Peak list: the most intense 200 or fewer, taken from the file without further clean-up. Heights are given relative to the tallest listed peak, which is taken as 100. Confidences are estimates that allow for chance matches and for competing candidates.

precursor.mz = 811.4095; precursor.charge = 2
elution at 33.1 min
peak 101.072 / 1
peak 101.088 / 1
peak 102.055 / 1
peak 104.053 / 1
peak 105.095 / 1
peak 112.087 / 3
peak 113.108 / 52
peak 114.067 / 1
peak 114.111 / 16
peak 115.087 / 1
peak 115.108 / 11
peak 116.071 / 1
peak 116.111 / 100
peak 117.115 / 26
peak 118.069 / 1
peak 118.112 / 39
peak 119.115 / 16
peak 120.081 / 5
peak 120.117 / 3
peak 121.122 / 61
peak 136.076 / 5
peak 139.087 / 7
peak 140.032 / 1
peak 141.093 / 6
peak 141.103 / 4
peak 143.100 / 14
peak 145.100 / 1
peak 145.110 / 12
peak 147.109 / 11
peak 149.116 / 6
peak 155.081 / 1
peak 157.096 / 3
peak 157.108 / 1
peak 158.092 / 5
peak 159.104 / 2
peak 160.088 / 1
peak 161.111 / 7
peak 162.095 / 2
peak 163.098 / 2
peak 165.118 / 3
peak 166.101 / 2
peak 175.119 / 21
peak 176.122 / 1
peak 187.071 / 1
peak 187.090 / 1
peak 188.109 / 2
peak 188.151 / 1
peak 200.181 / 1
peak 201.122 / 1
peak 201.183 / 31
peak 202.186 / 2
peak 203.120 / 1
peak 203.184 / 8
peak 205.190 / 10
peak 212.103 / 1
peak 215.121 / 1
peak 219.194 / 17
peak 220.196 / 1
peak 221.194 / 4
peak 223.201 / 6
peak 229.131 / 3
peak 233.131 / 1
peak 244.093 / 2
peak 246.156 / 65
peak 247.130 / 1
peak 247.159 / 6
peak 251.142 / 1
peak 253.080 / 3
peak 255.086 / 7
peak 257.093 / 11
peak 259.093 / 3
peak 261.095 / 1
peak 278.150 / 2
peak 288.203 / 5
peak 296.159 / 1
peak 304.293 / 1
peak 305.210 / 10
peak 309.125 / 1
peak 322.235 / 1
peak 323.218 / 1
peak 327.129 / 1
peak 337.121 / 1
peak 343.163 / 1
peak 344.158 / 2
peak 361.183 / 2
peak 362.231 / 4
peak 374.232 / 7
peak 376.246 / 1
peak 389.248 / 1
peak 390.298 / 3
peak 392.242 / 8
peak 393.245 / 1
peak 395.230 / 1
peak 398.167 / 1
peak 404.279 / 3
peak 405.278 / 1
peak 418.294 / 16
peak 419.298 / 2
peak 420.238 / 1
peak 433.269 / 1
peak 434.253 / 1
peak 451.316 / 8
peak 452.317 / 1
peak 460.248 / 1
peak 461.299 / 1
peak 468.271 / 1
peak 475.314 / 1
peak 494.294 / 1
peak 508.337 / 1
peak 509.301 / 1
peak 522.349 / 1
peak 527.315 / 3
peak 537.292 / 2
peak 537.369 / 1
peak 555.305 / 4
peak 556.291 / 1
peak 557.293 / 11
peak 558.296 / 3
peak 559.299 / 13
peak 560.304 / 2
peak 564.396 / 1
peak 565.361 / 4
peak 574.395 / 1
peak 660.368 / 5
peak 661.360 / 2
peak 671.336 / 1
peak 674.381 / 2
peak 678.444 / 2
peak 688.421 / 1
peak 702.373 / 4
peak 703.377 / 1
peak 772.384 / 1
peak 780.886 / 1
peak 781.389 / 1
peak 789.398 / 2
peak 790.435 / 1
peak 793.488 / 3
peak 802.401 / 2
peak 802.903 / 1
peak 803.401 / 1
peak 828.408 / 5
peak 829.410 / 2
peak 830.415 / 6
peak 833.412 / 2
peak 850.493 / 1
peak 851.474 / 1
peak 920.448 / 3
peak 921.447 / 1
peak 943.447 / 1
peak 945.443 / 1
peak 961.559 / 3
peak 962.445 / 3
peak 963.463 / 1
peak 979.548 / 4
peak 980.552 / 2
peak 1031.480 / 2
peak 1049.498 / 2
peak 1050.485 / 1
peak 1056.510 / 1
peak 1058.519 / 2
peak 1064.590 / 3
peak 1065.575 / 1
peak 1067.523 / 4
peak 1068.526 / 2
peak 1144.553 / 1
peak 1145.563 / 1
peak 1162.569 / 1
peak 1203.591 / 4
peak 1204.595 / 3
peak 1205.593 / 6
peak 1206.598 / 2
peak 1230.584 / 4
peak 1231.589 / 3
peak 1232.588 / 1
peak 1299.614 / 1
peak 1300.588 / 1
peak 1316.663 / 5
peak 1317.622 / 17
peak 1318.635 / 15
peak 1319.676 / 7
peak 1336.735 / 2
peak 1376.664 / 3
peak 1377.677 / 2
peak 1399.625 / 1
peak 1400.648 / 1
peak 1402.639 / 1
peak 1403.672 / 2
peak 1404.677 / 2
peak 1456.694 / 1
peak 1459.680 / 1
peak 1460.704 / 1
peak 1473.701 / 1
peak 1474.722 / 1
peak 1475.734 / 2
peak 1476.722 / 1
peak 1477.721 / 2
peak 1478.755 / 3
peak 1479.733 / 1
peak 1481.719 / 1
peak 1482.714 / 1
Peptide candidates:
1. (itraq8)-SYFMESLVDAR (0.99)
Modified residues: an iTRAQ 8-plex tag on the N-terminus | Precursor error: -4.9 ppm | Cleavages seen: 10 of 10 | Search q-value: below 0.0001 | Residues the ladder does not order: none
Ion assignments: 175.119 -> y1 +R | 246.156 -> y2 +A | 361.183 -> y3 +D | 460.248 -> y4 +V | 660.368 -> y6 +SL | 789.398 -> y7 +E | 920.448 -> y8 +M | 1067.523 -> y9 +F | 1230.584 -> y10 +Y | 392.242 -> b1 +(itraq8)-S | 555.305 -> b2 +Y | 702.373 -> b3 +F | 833.412 -> b4 +M | 962.445 -> b5 +E | 1049.498 -> b6 +S | 1162.569 -> b7 +L | 1376.664 -> b9 +VD | 157.108 -> y1-18 | 158.092 -> y1-17 | 229.131 -> y2-17 | 344.158 -> y3-17 | 772.384 -> y7-17 | 1050.485 -> y9-17 | 537.292 -> b2-18 | 1031.480 -> b6-18 | 1144.553 -> b7-18 | 527.315 -> a2 | 674.381 -> a3 | 802.401 -> prec-18(2+) | 102.055 -> imm E | 104.053 -> imm M | 112.087 -> imm R-17 | 136.076 -> imm Y | 305.210 -> cleaved tag | 113.108 -> reporter | 114.111 -> reporter | 115.108 -> reporter | 116.111 -> reporter | 117.115 -> reporter | 118.112 -> reporter | 119.115 -> reporter | 120.117 -> reporter | 121.122 -> reporter | 176.122 -> y1 M+1 | 247.159 -> y2 M+1 | 393.245 -> b1 M+1 | 703.377 -> b3 M+1 | 802.903 -> prec-18(2+) M+1 | 803.401 -> prec-18(2+) M+2 | 921.447 -> y8 M+1 | 1068.526 -> y9 M+1 | 1145.563 -> b7-18 M+1 | 1231.589 -> y10 M+1 | 1232.588 -> y10 M+2 | 1377.677 -> b9 M+1

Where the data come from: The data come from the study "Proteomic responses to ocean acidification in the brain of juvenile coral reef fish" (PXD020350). Species: Acanthochromis polyacanthus. The digestion used trypsin. Acquisition was done on Q Exactive HF.